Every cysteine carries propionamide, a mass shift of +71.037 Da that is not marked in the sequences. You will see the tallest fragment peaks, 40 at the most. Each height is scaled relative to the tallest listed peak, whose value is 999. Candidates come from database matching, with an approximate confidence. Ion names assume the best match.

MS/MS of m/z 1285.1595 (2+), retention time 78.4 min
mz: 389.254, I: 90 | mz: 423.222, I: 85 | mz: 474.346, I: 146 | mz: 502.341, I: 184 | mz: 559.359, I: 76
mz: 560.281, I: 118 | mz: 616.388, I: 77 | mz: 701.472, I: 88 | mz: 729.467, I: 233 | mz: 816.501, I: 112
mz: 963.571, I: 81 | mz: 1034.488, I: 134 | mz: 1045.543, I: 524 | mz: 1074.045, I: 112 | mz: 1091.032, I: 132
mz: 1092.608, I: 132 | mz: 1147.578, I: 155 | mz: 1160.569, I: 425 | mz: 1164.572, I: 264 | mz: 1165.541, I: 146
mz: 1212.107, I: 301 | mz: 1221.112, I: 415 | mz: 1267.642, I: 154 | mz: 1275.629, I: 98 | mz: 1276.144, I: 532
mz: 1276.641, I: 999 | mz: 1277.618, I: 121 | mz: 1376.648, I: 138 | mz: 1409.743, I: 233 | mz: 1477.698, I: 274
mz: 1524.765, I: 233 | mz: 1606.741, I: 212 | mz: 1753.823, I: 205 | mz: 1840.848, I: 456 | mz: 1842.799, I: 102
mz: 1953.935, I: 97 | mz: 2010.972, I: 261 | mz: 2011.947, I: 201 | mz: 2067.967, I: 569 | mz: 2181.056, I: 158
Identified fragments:
389.254 b3
423.222 y3
474.346 a4
502.341 b4
559.359 b5
560.281 y4
616.388 b6
701.472 a7
729.467 b7
816.501 b8
963.571 b9
1034.488 y18²⁺
1045.543 y8
1074.045 b19²⁺
1091.032 y19²⁺
1092.608 b10
1147.578 b20²⁺
1160.569 y9
1164.572 y20²⁺
1212.107 b21²⁺
1221.112 y21²⁺
1276.144 precursor-H2O²⁺
1276.641 precursor-NH3²⁺
1376.648 y11
1409.743 b13
1477.698 y12
1524.765 b14
1606.741 y13
1753.823 y14
1840.848 y15
1953.935 y16
2010.972 y17
2067.967 y18
2181.056 y19
Best hit: KLFIGGLSFETTDDSLREHFEK
Match confidence: secure, 99%
Modifications: none; Formula: C116H177N29O37; Share of listed intensity explained: 91%; Backbone bonds with an ion: 17 of 21; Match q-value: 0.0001; Protein match: Heterogeneous nuclear ribonucleoprotein A3 (HNRNPA3, P51991); Measured neutral mass: 2568.304 Da; Residues whose order the peaks leave open: T12-D13, S15-E18

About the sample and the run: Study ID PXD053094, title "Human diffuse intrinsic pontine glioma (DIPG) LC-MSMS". The sample is from Homo sapiens. Conditions of this sample: material: anti-Flag immunoprecipitate from whole-cell lysate; extract: Flag affinity pull-down, SDS-PAGE gel bands. The proteins underwent trypsin digestion. MS/MS on Q Exactive HF, fragmentation by HCD.